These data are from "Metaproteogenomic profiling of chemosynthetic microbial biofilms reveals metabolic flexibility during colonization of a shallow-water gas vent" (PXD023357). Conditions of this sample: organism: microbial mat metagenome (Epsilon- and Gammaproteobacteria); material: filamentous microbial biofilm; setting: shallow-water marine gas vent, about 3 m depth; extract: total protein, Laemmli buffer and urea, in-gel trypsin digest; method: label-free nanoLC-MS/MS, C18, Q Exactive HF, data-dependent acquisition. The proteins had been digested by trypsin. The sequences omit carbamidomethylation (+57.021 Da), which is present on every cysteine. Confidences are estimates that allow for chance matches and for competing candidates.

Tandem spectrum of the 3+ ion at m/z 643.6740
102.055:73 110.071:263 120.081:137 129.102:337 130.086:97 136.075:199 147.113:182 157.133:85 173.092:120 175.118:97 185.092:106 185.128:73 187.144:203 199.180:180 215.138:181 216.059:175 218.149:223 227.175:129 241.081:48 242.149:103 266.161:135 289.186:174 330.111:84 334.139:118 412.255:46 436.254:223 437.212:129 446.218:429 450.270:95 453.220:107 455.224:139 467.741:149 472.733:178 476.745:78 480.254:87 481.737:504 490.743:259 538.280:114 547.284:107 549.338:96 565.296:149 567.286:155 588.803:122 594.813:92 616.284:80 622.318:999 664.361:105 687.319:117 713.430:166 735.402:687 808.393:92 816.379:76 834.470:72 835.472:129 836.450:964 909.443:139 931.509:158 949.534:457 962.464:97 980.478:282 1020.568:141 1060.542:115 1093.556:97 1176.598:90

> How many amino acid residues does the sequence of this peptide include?
Peptide length = 19 residues.

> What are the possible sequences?
HKVDSPSGTALTLGEFAAK
ID confidence: 0.99

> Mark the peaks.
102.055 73 Imm-E
110.071 263 Imm-H
120.081 137 Imm-F
129.102 337 y1-H2O
130.086 97 y1-NH3
136.075 199 ?
147.113 182 y1
157.133 85 int(AL-CO)
173.092 120 int(TA)
175.118 97 ?
185.092 106 int(SP)
185.128 73 int(AL)
187.144 203 int(LT-CO)
199.180 180 ?
215.138 181 int(LT)
216.059 175 ?
218.149 223 y2
227.175 129 ?
241.081 48 ?
242.149 103 ?
266.161 135 b2
289.186 174 y3
330.111 84 ?
334.139 118 int(GEF)
412.255 46 ?
436.254 223 y4
437.212 129 ?
446.218 429 b9-H2O^2
450.270 95 ?
453.220 107 ?
455.224 139 b9^2
467.741 149 ?
472.733 178 ?
476.745 78 ?
480.254 87 b4
481.737 504 b10-H2O^2
490.743 259 b10^2
538.280 114 b11-H2O^2
547.284 107 b11^2
549.338 96 ?
565.296 149 y5
567.286 155 b5
588.803 122 b12-H2O^2
594.813 92 ?
616.284 80 ?
622.318 999 y6
664.361 105 ?
687.319 117 ?
713.430 166 ?
735.402 687 y7
808.393 92 b8
816.379 76 ?
834.470 72 ?
835.472 129 ?
836.450 964 y8
909.443 139 b9
931.509 158 ?
949.534 457 y9
962.464 97 b10-H2O
980.478 282 b10
1020.568 141 y10
1060.542 115 ?
1093.556 97 b11
1176.598 90 b12-H2O

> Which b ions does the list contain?
b2, b4, b5, b8, b9, b10 and b11.

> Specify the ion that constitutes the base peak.
m/z 622.318, ion y6, the last 6 residues (GEFAAK), charge 1+.

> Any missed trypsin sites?
1 left uncut: after K2.

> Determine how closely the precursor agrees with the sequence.
The deviation from the calculated m/z of 643.6741 is -0.1 ppm.